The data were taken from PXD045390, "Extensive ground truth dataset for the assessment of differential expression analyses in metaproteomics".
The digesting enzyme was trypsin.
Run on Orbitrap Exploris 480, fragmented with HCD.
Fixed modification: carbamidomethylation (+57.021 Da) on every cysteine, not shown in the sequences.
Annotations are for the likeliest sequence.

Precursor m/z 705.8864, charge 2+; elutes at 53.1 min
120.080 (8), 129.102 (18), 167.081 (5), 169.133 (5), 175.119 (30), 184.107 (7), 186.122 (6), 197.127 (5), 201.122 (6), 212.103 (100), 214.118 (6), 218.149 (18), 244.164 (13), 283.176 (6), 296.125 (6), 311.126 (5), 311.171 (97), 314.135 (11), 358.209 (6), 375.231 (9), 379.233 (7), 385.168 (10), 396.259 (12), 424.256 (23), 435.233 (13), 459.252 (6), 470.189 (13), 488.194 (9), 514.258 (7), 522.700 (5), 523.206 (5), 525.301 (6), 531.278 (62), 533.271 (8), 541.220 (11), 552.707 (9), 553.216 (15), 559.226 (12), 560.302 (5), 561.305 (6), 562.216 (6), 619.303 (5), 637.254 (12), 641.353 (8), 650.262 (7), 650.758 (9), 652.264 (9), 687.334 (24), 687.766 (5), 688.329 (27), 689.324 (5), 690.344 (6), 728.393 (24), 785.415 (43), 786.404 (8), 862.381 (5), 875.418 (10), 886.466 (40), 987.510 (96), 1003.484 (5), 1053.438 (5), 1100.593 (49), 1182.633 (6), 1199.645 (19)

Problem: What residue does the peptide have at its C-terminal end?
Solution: Lysine (K)

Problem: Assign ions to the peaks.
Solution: 129.102 [y1-H2O] | 184.107 [a2] | 186.122 [NV-CO internal] | 212.103 [b2] | 214.118 [NV internal] | 244.164 [y2] | 283.176 [a3] | 311.171 [b3] | 358.209 [y3] | 396.259 [a4] | 424.256 [b4] | 459.252 [y4] | 525.301 [b5] | 560.302 [y5] | 728.393 [y7] | 785.415 [y8] | 886.466 [y9] | 987.510 [y10] | 1100.593 [y11] | 1182.633 [y12-NH3]

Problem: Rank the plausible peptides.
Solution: PNVITTGPATTNPK
Assignment confidence: 99%
Not ruled out: none close